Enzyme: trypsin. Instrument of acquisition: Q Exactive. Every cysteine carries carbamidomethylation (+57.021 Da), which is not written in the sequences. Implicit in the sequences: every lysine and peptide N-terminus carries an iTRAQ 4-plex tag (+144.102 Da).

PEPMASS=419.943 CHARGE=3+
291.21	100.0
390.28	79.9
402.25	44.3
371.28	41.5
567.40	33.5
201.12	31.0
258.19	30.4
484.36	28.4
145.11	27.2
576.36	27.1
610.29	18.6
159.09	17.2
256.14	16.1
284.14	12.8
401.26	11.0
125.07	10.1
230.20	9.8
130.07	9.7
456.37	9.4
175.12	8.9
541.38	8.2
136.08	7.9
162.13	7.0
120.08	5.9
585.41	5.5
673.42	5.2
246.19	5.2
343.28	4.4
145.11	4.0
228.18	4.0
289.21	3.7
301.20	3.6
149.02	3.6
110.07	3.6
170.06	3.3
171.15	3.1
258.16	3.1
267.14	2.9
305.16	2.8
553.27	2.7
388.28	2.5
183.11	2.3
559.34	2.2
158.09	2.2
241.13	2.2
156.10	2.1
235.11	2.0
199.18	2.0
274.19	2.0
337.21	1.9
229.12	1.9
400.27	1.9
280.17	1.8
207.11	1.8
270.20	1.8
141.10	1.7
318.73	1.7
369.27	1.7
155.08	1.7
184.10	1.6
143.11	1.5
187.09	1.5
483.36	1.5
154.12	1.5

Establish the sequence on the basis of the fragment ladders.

Precursor m/z 419.943, charge 3+, neutral mass 1256.807 Da.

The y-ion series, read from the C-terminus, with a start of 19.018 (water plus a proton):
y1 291.21: +272.19 = K(+144.10)
y2 390.28: +99.07 = V
y3 576.36: +186.08 = W
y4 673.42: +97.06 = P
MH+ minus the last y ion: 584.39 = an unresolved gap

b ions in order from the N-terminus, measured from a proton (1.007):
b1 258.19: +257.18 = L/I with the terminal +144.10
b2 371.28: +113.09 = L/I
b3 484.36: +113.08 = L/I
b4 585.41: +101.05 = T

For the matched peptide, LLLTPWVK, the calculated mass is 1256.810 Da. The ladders do not distinguish L from I.

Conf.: 99%
Assignments: 145.11 [intact tag]; 159.09 [imm W]; 230.20 [a1]; 256.14 [int. PW-CO]; 258.19 [b1]; 274.19 [y1-NH3]; 280.17 [y3-NH3(2+)]; 284.14 [int. PW]; 291.21 [y1]; 337.21 [y4(2+)]; 343.28 [a2]; 371.28 [b2]; 390.28 [y2]; 456.37 [a3]; 484.36 [b3]; 559.34 [y3-NH3]; 567.40 [b4-H2O]; 576.36 [y3]; 585.41 [b4]; 673.42 [y4]